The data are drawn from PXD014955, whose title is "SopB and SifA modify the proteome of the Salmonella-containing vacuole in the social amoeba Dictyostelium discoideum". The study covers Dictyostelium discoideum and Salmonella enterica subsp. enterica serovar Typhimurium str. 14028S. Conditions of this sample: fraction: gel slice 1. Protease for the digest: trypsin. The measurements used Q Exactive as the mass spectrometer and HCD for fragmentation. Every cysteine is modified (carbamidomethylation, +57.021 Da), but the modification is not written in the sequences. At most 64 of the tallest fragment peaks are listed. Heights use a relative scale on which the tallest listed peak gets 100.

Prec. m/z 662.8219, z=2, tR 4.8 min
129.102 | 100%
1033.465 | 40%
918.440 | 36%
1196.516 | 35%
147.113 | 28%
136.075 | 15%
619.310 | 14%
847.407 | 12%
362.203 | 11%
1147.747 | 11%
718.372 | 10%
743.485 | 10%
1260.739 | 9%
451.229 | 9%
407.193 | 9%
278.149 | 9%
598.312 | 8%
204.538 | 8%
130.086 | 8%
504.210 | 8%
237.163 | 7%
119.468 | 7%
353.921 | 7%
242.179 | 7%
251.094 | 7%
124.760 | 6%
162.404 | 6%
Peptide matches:
1. KYDAEVEQNTK, 99%
Mods: none
Chemical formula: C56H89N15O22
Calculated monoisotopic mass: 1323.6307 Da
Protein match: Myosin-2 heavy chain (mhcA, P08799)
Protein's organism: Dictyostelium discoideum
Precursor neutral mass: 1323.629 Da
Peak labels:
129.102  y1-H2O+
1033.465  y9+
918.440  y8+
147.113  y1+
136.075  imm(Y)
619.310  y5+
847.407  y7+
362.203  y3+
718.372  y6+
407.193  b3+
130.086  y1-NH3+